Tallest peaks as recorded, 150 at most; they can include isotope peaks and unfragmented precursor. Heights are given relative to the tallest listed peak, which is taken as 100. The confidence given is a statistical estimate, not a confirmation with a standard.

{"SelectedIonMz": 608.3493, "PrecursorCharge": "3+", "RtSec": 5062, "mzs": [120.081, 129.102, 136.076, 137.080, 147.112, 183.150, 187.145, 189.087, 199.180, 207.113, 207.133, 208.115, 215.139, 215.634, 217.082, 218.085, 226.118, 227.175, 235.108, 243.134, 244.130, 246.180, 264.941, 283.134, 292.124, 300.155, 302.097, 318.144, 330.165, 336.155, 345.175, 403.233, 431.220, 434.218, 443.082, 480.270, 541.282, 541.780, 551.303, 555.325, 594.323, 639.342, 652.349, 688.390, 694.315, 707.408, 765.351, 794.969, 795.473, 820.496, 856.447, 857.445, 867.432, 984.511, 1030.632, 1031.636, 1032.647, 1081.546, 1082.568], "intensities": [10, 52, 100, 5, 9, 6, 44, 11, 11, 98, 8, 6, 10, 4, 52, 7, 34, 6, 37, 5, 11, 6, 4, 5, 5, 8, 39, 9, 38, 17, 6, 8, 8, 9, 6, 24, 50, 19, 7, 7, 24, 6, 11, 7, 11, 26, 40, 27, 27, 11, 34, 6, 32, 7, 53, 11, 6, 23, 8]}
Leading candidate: AYTITDKPILINAYVK [very strong]
Mods: none | Formula: C86H139N19O24 | Monoisotopic mass: 1822.0240 Da | Mass error: +1.1 ppm | Share of listed intensity explained: 49% | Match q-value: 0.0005 | From protein: Pyruvate oxidase (BSQ49_00895, A0A3Q8CAW1) | Organism: Liquorilactobacillus hordei
Labelled peaks:
y1-H2O+	129.102
Imm-Y	136.076
Imm-Y isotope	137.080
y1+	147.112
a2+	207.113
a2+ isotope	208.115
b2+	235.108
y2+	246.180
b3-H2O+	318.144
int ITD	330.165
b3+	336.155
int TDK	345.175
y5+	594.323
y6+	707.408
y14++	794.969
y14++ isotope	795.473
y7+	820.496
y9+	1030.632
y9+ isotope	1031.636
y9+ 2nd isotope	1032.647

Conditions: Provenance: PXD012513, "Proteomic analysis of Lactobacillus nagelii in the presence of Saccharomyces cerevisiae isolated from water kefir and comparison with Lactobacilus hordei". Recorded for this sample: organism: Liquorilactobacillus hordei; strain: TMW 1.1822; material: whole culture cells; treatment: none (single culture); time: 10 hour; medium: water kefir medium. The protease used was trypsin. Tandem mass spectra were obtained on Q Exactive HF by means of HCD fragmentation.